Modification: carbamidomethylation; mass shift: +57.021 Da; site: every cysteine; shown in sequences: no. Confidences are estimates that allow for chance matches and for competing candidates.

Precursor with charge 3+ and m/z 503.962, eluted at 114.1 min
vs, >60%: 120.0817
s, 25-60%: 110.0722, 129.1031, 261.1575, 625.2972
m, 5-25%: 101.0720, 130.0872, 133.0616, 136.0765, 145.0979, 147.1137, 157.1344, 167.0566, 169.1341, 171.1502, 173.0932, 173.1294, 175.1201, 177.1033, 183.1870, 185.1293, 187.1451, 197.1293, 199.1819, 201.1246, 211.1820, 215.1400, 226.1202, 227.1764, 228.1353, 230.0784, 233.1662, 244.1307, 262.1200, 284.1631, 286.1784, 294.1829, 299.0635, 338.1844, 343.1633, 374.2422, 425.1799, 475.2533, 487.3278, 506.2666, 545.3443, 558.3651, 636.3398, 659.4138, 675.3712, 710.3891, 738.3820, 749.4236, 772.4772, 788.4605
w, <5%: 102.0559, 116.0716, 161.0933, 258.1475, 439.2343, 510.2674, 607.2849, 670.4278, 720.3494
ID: SLHTADILTAIINK
Confidence in the match: 0.99
Close rivals: none close
Modifications: none; Bonds covered: 12 of 13; Source protein: Mitochondrial fusion and transport protein UGO1 (CAALFM_C504170WA, A0A1D8PNW6); Protein positions: 249-262; Observed mass: 1508.864 Da
Fragment annotation:
imm H: 110.0722
y1-H2O: 129.1031
y1-NH3: 130.0872
y1: 147.1137
a2: 173.1294
b2: 201.1246
y2-NH3: 244.1307
y2: 261.1575
internal-LTA: 286.1784
b3: 338.1844
y3: 374.2422
internal-HTAD: 425.1799
b4: 439.2343
y4: 487.3278
b5: 510.2674
y5: 558.3651
b6-H2O: 607.2849
b6: 625.2972
y6: 659.4138
a7: 710.3891
b7: 738.3820

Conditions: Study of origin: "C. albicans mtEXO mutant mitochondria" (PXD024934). Sample origin: Candida albicans. The sample: material: isolated mitochondria; extract: FASP trypsin digest. Proteins were subjected to digestion with trypsin. The spectra come from LTQ Orbitrap Elite, and fragmentation was by HCD.